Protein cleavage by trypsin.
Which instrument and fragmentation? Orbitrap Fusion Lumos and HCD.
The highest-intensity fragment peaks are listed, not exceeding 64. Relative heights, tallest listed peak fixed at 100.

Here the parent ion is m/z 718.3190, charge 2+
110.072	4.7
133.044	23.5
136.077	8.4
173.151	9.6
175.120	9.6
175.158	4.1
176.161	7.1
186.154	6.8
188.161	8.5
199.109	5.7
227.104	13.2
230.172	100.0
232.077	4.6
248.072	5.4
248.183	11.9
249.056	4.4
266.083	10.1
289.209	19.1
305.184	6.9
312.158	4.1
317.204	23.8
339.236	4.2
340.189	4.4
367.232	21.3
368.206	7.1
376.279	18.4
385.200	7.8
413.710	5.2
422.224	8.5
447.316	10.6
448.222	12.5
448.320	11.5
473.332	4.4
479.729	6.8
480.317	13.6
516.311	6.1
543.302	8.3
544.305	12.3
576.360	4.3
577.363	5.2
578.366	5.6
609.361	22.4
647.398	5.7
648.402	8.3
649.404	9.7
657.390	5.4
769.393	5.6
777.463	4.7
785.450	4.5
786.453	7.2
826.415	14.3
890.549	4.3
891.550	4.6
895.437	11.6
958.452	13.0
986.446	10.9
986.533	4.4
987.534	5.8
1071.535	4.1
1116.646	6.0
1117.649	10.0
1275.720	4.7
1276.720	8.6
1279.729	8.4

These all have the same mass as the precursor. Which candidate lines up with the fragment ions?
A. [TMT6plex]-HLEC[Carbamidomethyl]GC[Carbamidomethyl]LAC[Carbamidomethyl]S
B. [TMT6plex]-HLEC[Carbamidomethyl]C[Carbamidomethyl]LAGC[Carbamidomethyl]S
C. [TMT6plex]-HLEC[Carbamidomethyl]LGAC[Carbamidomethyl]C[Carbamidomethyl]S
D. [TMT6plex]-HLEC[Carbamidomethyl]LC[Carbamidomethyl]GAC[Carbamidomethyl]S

[TMT6plex]-HLEC[Carbamidomethyl]GC[Carbamidomethyl]LAC[Carbamidomethyl]S, option A. Compare the matched b and y ions: 8 for A, 5 for B, 5 for C and 5 for D.

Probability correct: 99%
Fragment annotation: Imm-H at 110.072; Imm-C(cam) at 133.044; cleaved tag at 230.172; y2-H2O at 248.072; y2 at 266.083; a1 at 339.236; b1 at 367.232; b5^2 at 413.710; b2 at 480.317; b3 at 609.361; b4 at 769.393; b5 at 826.415; a6 at 958.452; b6 at 986.446